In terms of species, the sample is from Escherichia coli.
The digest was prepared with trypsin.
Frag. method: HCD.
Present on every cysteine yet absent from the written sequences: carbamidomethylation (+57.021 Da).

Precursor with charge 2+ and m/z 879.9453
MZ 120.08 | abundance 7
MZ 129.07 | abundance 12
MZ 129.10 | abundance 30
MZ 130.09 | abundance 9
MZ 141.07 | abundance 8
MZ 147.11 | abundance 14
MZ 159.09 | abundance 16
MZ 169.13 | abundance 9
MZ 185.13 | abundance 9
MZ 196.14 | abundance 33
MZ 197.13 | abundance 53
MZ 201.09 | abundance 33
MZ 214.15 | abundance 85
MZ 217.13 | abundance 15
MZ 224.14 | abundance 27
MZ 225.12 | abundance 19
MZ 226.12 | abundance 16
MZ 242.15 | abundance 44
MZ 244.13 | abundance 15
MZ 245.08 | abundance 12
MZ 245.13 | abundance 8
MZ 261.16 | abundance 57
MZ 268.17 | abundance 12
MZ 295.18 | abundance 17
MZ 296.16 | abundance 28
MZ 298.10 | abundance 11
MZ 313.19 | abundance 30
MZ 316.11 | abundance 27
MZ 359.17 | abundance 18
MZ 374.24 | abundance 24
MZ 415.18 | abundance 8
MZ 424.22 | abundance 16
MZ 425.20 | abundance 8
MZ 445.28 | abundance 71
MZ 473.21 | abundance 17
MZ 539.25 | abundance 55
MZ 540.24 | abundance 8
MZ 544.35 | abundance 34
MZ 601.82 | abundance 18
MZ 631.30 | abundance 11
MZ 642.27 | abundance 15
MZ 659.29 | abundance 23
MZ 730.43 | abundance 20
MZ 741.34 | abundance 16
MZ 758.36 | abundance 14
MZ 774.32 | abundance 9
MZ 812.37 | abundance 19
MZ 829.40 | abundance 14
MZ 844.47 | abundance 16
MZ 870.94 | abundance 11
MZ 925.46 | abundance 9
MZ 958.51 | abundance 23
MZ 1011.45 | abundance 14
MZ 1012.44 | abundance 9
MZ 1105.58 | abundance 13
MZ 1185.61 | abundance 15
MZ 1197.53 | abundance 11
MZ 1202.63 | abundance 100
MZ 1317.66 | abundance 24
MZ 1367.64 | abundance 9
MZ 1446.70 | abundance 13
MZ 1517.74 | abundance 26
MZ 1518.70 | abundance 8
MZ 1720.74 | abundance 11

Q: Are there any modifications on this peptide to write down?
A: No reportable modification.

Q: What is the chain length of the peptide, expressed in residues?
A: Residue count: 15.

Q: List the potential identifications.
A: QLAEDPFNNWVALNK
Confidence in the match: 0.99

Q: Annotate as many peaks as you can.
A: imm(F) at 120.08, y1-18 at 129.10, y1-17 at 130.09, y1 at 147.11, imm(W) at 159.09, int. LA at 185.13, int. AE at 201.09, a2 at 214.15, int. PF-28 at 217.13, b2-18 at 224.14, b2-17 at 225.12, b2 at 242.15, y2-17 at 244.13, int. ED at 245.08, int. PF at 245.13, y2 at 261.16, b3-18 at 295.18, b3-17 at 296.16, int. AED-18 at 298.10, b3 at 313.19, int. AED at 316.11, int. PFN at 359.17, y3 at 374.24, int. NNW at 415.18, b4-18 at 424.22, b4-17 at 425.20, y4 at 445.28, int. PFNN at 473.21, b5-18 at 539.25, y5 at 544.35, y10^2 at 601.82, int. PFNNW at 659.29, int. PFNNWV at 758.36, y7 at 844.47, precursor-18^2 at 870.94, y8 at 958.51, b9-18 at 1011.45, b9-17 at 1012.44, y9 at 1105.58, y10-17 at 1185.61, b10-18 at 1197.53, y10 at 1202.63, y11 at 1317.66, b12-18 at 1367.64, y12 at 1446.70, y13 at 1517.74

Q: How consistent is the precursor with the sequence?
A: Calculated m/z: 879.9441; error: +1.3 ppm.

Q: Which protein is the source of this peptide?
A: Small ribosomal subunit protein bS1 (rpsA, P0AG69), residues 435 to 449.